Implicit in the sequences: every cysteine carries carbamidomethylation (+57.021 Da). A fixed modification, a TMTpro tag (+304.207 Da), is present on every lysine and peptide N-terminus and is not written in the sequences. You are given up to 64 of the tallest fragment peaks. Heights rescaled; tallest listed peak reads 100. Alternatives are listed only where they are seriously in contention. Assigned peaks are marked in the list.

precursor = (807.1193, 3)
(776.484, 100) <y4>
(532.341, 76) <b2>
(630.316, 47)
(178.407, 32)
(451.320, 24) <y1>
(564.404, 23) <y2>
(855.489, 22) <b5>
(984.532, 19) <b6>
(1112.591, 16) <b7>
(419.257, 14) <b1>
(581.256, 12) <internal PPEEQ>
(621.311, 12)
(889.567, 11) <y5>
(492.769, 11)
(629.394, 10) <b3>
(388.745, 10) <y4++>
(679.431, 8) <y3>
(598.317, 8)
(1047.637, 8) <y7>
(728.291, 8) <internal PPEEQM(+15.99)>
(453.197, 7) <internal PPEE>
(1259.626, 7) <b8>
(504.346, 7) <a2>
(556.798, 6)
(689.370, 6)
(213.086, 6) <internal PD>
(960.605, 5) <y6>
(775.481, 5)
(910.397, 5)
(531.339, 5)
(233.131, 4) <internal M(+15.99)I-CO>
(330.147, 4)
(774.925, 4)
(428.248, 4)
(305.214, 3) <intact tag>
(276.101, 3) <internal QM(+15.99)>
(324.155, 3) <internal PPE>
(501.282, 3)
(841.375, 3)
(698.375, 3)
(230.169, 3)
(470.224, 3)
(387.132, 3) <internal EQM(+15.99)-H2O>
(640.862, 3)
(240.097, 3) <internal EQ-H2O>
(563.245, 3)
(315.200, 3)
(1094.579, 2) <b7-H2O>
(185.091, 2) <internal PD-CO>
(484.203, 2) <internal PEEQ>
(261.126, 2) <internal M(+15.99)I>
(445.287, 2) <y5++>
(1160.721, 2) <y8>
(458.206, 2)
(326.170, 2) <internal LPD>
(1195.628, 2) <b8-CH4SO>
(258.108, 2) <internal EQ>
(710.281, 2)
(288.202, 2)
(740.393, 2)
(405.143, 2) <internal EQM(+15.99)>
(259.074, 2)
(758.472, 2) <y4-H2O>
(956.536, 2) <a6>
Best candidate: NLPPEEQM(+15.99)ISALPDIK
Est. probability: 0.99
Modified residues: oxidation on M8; Calculated mass: 2418.3325 Da; Precursor mass error: +1.5 ppm; Share of listed intensity explained: 71%; Cleavages seen: 14 of 15; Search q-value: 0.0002; From protein: Protein phosphatase 1G (PPM1G, O15355); Protein positions: 410-425; Organism: Homo sapiens; Residues the ladder does not order: P4-E5

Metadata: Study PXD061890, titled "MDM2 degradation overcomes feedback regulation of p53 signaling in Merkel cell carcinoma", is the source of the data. Source species: Homo sapiens. Proteins were digested with trypsin. How were the spectra acquired? On Orbitrap Fusion Lumos, using HCD.